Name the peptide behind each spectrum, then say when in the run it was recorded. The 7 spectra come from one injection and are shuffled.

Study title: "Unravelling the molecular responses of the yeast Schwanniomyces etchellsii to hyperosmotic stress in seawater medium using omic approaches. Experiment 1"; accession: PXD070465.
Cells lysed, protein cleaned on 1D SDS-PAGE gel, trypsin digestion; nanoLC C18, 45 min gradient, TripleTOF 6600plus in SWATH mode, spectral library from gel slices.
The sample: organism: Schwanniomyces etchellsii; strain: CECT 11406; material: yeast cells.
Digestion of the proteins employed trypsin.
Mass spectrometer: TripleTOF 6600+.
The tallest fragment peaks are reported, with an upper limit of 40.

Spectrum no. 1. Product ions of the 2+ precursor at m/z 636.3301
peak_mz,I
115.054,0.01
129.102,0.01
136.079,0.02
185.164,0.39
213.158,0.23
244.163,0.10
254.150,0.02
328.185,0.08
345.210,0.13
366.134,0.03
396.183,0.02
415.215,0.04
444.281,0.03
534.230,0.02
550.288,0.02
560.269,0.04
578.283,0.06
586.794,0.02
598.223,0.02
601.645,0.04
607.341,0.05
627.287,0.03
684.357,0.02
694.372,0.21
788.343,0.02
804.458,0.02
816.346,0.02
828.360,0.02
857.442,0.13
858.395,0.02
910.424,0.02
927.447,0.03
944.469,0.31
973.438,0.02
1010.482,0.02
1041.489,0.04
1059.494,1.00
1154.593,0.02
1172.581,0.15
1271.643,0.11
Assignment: VLDSYSYVTPK
Confidence in the match: 99%
Ion assignments:
- y2, 244.163
- y3, 345.210
- y4, 444.281
- y5, 607.341
- y6, 694.372
- y7, 857.442
- y8, 944.469
- y9, 1059.494
- y10, 1172.581
- y10^2, 586.794
- b2, 213.158
- b3, 328.185
- b4, 415.215
- b5, 578.283
- b8, 927.447
- y1-18, 129.102
- y9-18, 1041.489
- b5-18, 560.269
- b9-18, 1010.482
- a2, 185.164
- a5, 550.288
- prec, 1271.643
RT (min): 16.6

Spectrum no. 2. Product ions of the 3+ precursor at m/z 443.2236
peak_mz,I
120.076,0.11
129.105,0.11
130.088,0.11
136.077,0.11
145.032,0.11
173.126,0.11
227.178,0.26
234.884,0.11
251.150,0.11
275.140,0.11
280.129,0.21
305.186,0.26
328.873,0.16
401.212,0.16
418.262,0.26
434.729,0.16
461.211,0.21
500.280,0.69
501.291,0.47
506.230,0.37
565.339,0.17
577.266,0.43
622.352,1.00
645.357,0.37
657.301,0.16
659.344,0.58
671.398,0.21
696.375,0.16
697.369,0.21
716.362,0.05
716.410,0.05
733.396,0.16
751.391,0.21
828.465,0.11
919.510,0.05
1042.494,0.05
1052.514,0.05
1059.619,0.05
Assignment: M(+15.99)KETAEGFLGTK
Confidence in the match: 99%
Ion assignments:
- y3, 305.186
- y4, 418.262
- y5, 565.339
- y6, 622.352
- y7, 751.391
- y10, 1052.514
- b4, 506.230
- b5, 577.266
- y1-17, 130.088
- y7-18, 733.396
- b5-18^2, 280.129
RT (min): 12.4

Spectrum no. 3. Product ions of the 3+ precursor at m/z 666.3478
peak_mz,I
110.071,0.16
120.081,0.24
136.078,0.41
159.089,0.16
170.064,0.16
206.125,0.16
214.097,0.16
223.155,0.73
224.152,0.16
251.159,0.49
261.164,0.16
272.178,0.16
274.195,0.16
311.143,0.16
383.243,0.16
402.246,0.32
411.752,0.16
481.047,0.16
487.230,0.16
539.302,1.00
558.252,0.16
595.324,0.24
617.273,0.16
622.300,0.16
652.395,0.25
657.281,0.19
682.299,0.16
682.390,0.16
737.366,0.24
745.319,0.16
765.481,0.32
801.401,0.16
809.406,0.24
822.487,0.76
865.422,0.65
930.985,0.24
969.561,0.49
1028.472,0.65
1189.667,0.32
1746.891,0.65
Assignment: HIWWNAGYFGLIHQVR
Confidence in the match: 99%
Ion assignments:
- y3, 402.246
- y4, 539.302
- y5, 652.395
- y6, 765.481
- y6^2, 383.243
- y7, 822.487
- y7^2, 411.752
- y8, 969.561
- y10, 1189.667
- y10^2, 595.324
- y14, 1746.891
- b5, 737.366
- b7, 865.422
- b8, 1028.472
- a2, 223.155
- imm(H), 110.071
- imm(F), 120.081
- imm(Y), 136.078
- imm(W), 159.089
RT (min): 29.2

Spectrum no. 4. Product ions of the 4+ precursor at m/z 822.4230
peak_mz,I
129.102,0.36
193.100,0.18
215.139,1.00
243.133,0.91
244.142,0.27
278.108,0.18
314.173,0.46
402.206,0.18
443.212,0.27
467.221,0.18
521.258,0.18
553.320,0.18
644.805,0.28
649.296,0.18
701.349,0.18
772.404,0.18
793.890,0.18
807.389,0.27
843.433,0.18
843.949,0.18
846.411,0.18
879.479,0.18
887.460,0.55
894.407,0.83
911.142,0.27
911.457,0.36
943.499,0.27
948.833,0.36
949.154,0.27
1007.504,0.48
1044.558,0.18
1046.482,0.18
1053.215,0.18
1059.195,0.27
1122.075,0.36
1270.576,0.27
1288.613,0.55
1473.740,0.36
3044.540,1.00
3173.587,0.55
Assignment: IEAELSKIC(+57.02)EDILSVLTDHLISSAQTGESK
Confidence in the match: 99%
Ion assignments:
- y5, 521.258
- y8, 807.389
- y9, 894.407
- y10, 1007.504
- y14, 1473.740
- y15^2, 793.890
- y16^2, 843.433
- y18^2, 943.499
- y21^2, 1122.075
- y25^3, 911.142
- y26^3, 948.833
- y28, 3044.540
- y29, 3173.587
- b2, 243.133
- b3, 314.173
- b4, 443.212
- b9, 1044.558
- b11, 1288.613
- b11^2, 644.805
- b12^2, 701.349
- y1-18, 129.102
- b11-18, 1270.576
- a2, 215.139
RT (min): 45.1

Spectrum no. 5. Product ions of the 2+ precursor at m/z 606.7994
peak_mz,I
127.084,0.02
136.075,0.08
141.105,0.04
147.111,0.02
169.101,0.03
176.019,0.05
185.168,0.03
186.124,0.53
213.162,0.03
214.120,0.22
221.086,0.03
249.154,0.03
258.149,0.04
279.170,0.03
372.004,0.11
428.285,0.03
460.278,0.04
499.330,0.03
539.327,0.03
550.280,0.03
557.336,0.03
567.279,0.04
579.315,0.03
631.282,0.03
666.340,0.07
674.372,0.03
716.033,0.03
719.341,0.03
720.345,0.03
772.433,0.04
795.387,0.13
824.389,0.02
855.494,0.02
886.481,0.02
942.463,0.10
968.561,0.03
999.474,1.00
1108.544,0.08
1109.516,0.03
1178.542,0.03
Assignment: NVGFEVEYQK
Confidence in the match: 99%
Ion assignments:
- y1, 147.111
- y4, 567.279
- y5, 666.340
- y6, 795.387
- y7, 942.463
- y8, 999.474
- b2, 214.120
- y2-17, 258.149
- a2, 186.124
- imm(Y), 136.075
RT (min): 16.9

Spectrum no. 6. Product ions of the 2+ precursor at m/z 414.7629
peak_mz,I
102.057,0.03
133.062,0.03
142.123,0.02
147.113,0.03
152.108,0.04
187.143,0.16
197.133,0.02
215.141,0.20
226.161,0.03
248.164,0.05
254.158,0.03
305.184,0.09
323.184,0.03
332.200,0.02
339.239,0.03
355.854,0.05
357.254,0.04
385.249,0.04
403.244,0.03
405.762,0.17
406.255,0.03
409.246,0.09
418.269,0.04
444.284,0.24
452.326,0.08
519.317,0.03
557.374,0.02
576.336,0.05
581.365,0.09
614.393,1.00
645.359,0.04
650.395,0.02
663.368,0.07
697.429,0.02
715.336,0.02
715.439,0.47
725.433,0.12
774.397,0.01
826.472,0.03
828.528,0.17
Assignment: LTGIPVTK
Confidence in the match: 99%
Ion assignments:
- y1, 147.113
- y2, 248.164
- y4, 444.284
- y5, 557.374
- y6, 614.393
- y7, 715.439
- b2, 215.141
- b4, 385.249
- b6, 581.365
- y7-18, 697.429
- b2-18, 197.133
- a2, 187.143
- a4, 357.254
- prec-18^2, 405.762
- prec-17^2, 406.255
- prec, 828.528
RT (min): 12.6

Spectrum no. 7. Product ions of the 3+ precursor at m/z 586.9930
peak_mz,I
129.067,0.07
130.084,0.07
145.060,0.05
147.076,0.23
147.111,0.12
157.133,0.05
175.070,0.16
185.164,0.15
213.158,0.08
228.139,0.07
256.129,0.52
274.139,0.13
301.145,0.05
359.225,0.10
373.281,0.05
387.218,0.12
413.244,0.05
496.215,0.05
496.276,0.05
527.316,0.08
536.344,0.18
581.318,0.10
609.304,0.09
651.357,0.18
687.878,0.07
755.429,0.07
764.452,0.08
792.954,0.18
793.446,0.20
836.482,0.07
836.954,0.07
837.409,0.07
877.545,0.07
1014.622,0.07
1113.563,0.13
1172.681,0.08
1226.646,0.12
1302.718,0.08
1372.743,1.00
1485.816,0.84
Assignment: SSVIAETGHIIDYLIK
Confidence in the match: 99%
Ion assignments:
- y1, 147.111
- y3, 373.281
- y4, 536.344
- y6, 764.452
- y7, 877.545
- y10, 1172.681
- y11^2, 651.357
- y12, 1372.743
- y13, 1485.816
- y14^2, 792.954
- y15^2, 836.482
- b2, 175.070
- b3, 274.139
- b4, 387.218
- y1-17, 130.084
- y9-18^2, 527.316
- b3-18, 256.129
- a2, 147.076
- prec-17^3, 581.318
- internal-VI-28, 185.164
- internal-VI, 213.158
RT (min): 34.8